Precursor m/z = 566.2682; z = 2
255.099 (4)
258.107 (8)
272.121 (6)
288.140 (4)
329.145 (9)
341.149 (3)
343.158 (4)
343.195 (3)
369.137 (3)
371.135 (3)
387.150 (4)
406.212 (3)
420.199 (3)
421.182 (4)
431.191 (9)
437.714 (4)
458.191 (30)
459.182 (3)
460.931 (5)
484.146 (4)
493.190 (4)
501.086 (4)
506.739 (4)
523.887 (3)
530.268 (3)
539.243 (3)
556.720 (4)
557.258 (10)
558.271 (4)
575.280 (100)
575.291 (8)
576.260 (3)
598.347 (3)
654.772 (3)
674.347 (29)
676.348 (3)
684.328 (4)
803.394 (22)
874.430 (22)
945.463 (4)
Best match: DAAAEVPSRDT
Estimated confidence: near certain
Other candidates: nothing close
PTMs: none
Chemical formula: C45H74N14O20
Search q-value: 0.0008
Protein: Chromogranin-A (Chga, P26339)
Location: 139-149
Protein's organism: Mus musculus
Measured neutral mass: 1130.522 Da
Fragment assignments: 575.280 y5; 458.191 b5; 674.347 y6; 803.394 y7; 874.430 y8; 557.258 b6; 329.145 b4; 258.107 b3; 945.463 y9; 506.739 b10²⁺; 288.140 y5²⁺; 437.714 y8²⁺; 539.243 b6-H2O

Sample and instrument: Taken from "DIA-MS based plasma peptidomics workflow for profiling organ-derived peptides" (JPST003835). The origin of the sample is Mus musculus. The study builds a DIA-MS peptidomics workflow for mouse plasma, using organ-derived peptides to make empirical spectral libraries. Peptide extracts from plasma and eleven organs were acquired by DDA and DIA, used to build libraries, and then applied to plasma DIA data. Recorded for this sample: material: pancreas; extract: endogenous peptide extract. No protease digestion was performed before the peptides were measured. Data acquired on timsTOF HT.